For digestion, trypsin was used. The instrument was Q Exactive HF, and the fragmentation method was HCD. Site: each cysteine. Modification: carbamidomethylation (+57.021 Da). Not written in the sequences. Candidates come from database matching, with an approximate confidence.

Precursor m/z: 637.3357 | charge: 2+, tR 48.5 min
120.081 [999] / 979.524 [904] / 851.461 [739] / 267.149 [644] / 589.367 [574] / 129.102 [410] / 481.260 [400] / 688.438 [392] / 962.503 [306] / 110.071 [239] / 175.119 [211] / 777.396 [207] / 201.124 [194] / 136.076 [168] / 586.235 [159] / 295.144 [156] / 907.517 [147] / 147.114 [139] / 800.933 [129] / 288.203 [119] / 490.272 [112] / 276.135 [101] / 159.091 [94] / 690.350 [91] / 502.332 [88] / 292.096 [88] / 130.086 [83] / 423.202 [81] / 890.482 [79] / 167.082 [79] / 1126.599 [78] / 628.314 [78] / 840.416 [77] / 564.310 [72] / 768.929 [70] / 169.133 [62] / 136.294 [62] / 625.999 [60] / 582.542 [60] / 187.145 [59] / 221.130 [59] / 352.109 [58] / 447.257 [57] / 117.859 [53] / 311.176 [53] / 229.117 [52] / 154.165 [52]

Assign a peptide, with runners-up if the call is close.
FFQM[+31.9898]VSTIIR (confidence 90%)

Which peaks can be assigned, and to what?
175.119 → y1
288.203 → y2
502.332 → y4
589.367 → y5
688.438 → y6
851.461 → y7
979.524 → y8
490.272 → y8++
1126.599 → y9
295.144 → b2
423.202 → b3
586.235 → b4
962.503 → y8-NH3
481.260 → y8-H2O++
267.149 → a2
276.135 → FQ internal
292.096 → QM[+31.9898] internal
120.081 → F immonium

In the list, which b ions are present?
b2, b3 and b4.

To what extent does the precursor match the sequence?
Calculated m/z 637.3341 implies an error of +2.5 ppm.

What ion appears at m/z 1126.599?
m/z 1126.599 is assigned as y9, that is, the last 9 residues (FQMVSTIIR), charge 1+.

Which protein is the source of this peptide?
Uncharacterized protein (F2P81_025587, A0A6A4RT24), residues 519 to 528; number of other genes with the same peptide: 3.